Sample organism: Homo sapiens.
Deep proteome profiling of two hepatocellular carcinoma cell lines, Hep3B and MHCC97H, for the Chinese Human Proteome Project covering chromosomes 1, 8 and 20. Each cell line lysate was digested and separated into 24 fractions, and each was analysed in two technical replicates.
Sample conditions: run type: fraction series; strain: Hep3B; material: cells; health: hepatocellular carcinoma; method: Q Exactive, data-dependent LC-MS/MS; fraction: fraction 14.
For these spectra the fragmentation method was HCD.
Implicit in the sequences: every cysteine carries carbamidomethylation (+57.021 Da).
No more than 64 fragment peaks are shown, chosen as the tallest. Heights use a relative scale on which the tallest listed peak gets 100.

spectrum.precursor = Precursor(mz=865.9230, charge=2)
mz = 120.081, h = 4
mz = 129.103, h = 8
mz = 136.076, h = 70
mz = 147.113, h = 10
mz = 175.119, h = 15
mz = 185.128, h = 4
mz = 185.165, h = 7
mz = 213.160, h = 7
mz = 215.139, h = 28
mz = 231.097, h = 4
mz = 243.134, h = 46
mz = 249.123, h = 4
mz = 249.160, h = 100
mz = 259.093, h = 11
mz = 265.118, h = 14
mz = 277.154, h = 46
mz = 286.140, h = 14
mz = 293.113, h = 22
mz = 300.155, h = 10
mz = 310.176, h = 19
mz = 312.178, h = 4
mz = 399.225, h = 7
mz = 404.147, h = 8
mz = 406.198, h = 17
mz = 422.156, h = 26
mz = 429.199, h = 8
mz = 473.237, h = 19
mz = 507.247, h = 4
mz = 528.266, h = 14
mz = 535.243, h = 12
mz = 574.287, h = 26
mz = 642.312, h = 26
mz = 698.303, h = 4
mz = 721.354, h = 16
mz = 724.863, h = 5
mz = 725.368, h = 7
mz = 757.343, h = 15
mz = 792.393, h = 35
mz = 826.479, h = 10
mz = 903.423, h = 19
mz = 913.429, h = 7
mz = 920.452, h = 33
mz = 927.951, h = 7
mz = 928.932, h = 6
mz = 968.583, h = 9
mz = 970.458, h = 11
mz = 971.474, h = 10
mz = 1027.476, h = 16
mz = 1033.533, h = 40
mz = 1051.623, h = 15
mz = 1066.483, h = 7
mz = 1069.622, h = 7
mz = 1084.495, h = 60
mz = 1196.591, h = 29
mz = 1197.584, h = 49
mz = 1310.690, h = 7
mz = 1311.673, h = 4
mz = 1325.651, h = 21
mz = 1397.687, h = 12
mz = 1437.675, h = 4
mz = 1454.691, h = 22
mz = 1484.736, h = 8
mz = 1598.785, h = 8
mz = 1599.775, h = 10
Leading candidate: LYEEYLQAFTYYK (confidence 99%)
Calculated monoisotopic mass: 1729.8239 Da
Backbone bonds with an ion: 11 of 12
Protein's organism: Homo sapiens
Precursor neutral mass: 1729.831 Da
Labelled peaks:
immonium F 120.081
y1-H2O 129.103
immonium Y 136.076
y1 147.113
int EE-CO 231.097
int FT 249.123
a2 249.160
int EE 259.093
int TY 265.118
b2 277.154
int YE 293.113
y2 310.176
int YEE-H2O 404.147
b3 406.198
int YEE 422.156
y3 473.237
a4 507.247
b4 535.243
y4 574.287
b5 698.303
y5 721.354
y6 792.393
y7-NH3 903.423
y7 920.452
y8 1033.533
y9 1196.591
y10 1325.651
y11 1454.691
Probably mixed in: LEVDAIVNAANSSLLGGGGVDGCIHR, 3+, precursor 865.44. Ions: y1 175.119, b2 243.134, y2 312.178, b5 528.266, y5 642.312, y6 757.343, y8 913.429, y9 970.458, y10 1027.476, y11 1084.495, y12 1197.584, y14 1397.687, y15 1484.736